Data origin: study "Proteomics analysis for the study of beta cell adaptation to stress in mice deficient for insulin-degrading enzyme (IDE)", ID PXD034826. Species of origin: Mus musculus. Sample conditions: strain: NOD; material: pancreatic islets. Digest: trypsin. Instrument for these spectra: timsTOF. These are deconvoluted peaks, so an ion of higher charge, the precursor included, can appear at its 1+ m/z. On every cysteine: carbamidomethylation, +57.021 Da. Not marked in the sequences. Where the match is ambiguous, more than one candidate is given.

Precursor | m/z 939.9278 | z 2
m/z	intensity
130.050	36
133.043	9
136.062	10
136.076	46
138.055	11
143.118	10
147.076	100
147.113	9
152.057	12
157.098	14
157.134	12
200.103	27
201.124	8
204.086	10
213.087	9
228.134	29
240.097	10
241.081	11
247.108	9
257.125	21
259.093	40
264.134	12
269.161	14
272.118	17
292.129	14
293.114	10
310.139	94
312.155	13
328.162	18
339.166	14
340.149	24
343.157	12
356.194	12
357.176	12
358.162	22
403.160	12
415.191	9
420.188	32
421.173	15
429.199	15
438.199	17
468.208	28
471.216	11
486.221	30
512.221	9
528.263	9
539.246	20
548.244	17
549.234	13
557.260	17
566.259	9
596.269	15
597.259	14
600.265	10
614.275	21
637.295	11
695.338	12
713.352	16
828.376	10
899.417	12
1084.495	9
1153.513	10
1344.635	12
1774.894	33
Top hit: EEVQAGVDAANSAAQQYQ
Posterior probability: 0.99
Modified residues: none
Elemental formula: C77H119N23O32
Monoisotopic mass: 1877.8391 Da
Backbone bonds with an ion: 14 of 17
Neutral mass: 1877.841 Da
Cleavage: one end was not made by the enzyme
Peak assignments: 130.050 = y1-NH3; 136.076 = imm Y; 147.076 = y1; 157.098 = internal GV; 200.103 = internal QA; 228.134 = internal VQ; 241.081 = b2-H2O; 257.125 = internal QQ; 259.093 = b2; 292.129 = y2-H2O; 293.114 = y2-NH3; 310.139 = y2; 328.162 = internal AQQ; 339.166 = internal EVQ-H2O; 340.149 = b3-H2O; 356.194 = internal VQAG; 357.176 = internal EVQ; 358.162 = b3; 420.188 = y3-H2O; 421.173 = y3-NH3; 438.199 = y3; 468.208 = b4-H2O; 486.221 = b4; 539.246 = b5-H2O; 548.244 = y4-H2O; 549.234 = y4-NH3; 557.260 = b5; 566.259 = y4; 596.269 = b6-H2O; 597.259 = b6-NH3; 614.275 = b6; 637.295 = y5; 695.338 = b7-H2O; 713.352 = b7; 828.376 = b8; 899.417 = b9; 1084.495 = b11; 1153.513 = b12-H2O